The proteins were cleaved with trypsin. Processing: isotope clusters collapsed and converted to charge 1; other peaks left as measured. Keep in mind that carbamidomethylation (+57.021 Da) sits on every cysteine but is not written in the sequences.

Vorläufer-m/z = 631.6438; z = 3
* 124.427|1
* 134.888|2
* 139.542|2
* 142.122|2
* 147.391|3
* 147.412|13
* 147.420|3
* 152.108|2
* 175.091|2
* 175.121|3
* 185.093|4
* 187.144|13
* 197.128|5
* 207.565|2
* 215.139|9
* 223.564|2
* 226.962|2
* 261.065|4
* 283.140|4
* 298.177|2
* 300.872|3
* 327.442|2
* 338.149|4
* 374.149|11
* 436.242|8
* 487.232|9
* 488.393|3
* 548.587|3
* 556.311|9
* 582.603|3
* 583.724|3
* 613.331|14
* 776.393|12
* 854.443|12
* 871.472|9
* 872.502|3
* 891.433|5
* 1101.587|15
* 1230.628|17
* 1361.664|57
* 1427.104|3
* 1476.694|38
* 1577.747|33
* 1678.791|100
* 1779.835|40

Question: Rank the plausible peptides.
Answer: {"LTTTDMEMVPLENSRR": 0.99}

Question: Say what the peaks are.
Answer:
175.121,y1
187.144,a2
197.128,b2-H2O
215.139,b2
298.177,b3-H2O
436.242,y7++
854.443,y7-NH3
871.472,y7
1101.587,y9
1230.628,y10
1361.664,y11
1476.694,y12
1577.747,y13
1678.791,y14
1779.835,y15

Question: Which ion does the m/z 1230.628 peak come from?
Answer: m/z 1230.628 represents y10, namely the last 10 residues (EMVPLENSRR), charge 1+.

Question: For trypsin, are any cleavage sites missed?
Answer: Yes: after R15 (1 in all).